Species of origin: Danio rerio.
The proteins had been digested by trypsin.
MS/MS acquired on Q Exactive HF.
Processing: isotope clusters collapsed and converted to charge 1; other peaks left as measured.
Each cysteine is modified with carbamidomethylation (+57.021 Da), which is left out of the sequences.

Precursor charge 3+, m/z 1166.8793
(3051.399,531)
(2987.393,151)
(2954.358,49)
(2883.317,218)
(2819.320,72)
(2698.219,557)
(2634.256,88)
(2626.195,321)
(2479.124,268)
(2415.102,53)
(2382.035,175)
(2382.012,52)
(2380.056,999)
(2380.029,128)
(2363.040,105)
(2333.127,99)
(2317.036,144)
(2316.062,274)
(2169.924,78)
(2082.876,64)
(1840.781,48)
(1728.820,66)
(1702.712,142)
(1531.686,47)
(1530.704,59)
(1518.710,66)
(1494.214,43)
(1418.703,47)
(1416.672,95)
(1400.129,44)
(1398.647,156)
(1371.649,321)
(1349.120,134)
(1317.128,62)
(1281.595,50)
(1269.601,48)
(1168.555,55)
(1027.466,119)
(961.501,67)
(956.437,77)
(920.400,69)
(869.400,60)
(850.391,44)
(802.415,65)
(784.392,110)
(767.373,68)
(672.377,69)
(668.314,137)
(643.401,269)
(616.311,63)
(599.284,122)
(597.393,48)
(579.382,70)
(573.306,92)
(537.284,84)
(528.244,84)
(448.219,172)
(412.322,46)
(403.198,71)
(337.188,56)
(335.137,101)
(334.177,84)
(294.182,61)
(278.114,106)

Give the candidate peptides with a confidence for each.
IGYNPASVAFVPISGWHGDNM(+15.99)LEASSNMGWFK
Match confidence: confident
Other candidates: none in contention

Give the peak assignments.
internal YN (278.114); y2 (294.182); b3 (334.177); internal GYN (335.137); b4 (448.219); b5-NH3 (528.244); y4 (537.284); internal PASVAF (573.306); b6-NH3 (599.284); b6 (616.311); y5 (668.314); b8-H2O (784.392); b8 (802.415); y7 (869.400); y16^2 (920.400); y8 (956.437); y9 (1027.466); y11 (1269.601); y24-CH4SO^2 (1317.128); y24^2 (1349.120); y25^2 (1398.647); y15 (1702.712); y18 (2082.876); y19 (2169.924); y21-CH4SO (2316.062); y21-NH3 (2363.040); y21 (2380.056); y22 (2479.124); y23 (2626.195); y26-CH4SO (2819.320); y26 (2883.317); y27 (2954.358); y28 (3051.399)

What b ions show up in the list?
b3, b4, b6 and b8.

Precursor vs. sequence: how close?
The expected m/z is 1166.8797, making the error -0.3 ppm.

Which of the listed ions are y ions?
y2, y4, y5, y7, y8, y9, y11, y15, y16, y18, y19, y21, y22, y23, y24, y25, y26, y27 and y28.

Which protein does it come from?
Elongation factor 1-alpha (eef1a, Q92005), residues 181 to 212.